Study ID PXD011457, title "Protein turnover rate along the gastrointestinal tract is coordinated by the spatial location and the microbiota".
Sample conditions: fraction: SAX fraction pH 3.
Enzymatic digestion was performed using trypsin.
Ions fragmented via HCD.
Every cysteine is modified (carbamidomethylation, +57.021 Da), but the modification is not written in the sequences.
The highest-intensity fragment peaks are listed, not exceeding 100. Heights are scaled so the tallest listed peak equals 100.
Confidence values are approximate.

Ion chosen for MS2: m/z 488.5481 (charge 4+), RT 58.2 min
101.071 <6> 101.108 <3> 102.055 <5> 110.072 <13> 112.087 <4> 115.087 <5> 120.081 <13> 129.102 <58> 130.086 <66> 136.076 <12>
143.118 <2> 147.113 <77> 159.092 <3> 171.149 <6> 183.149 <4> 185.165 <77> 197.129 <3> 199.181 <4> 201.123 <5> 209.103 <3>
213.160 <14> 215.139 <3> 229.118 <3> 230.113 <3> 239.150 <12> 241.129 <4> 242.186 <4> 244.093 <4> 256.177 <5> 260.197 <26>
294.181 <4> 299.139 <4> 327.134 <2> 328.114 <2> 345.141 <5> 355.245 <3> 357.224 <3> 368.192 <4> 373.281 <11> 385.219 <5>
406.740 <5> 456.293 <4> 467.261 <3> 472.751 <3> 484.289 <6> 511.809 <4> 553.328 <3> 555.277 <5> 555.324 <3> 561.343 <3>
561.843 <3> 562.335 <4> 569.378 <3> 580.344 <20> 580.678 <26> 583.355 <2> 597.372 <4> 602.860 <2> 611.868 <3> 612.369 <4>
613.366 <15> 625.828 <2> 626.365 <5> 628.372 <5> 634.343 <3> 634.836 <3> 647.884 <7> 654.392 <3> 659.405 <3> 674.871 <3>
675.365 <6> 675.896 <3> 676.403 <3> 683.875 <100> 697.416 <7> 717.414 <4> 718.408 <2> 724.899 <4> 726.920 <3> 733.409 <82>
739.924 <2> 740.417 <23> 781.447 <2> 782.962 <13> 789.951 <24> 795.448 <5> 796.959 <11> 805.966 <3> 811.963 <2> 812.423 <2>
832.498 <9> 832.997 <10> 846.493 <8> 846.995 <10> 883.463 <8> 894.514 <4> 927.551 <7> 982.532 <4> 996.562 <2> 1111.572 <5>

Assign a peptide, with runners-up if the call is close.
* LVVREVATRPLTQDLLK [0.99]

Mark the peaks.
immonium Q 101.071
immonium K 101.108
immonium E 102.055
immonium R-NH3 112.087
y1-H2O 129.102
y1-NH3 130.086
y1 147.113
a2 185.165
internal-LT-H2O 197.129
internal-EV-CO 201.123
b2 213.160
internal-LT 215.139
internal-EV 229.118
internal-TQ 230.113
y2-H2O 242.186
internal-QD 244.093
internal-VR 256.177
y2 260.197
internal-TQD 345.141
internal-VVR 355.245
y3 373.281
internal-VRE 385.219
precursor-NH3++++ 484.289
internal-PLTQD 555.277
b10++ 561.343
b10++ M+1 561.843
a5 569.378
y15+++ 580.344
y15+++ M+1 580.678
b5 597.372
y16+++ 613.366
y11++ 628.372
b12-H2O++ 659.405
y6 717.414
b14++ 789.951
y14-NH3++ 811.963
b15++ 846.493
b15++ M+1 846.995
b16-NH3++ 894.514
y8 927.551

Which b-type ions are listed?
b2, b5, b10, b14 and b15.

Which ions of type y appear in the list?
y1, y2, y3, y6, y8, y11, y15 and y16.

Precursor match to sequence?
The calculated m/z is 488.5479, so the error is +0.4 ppm.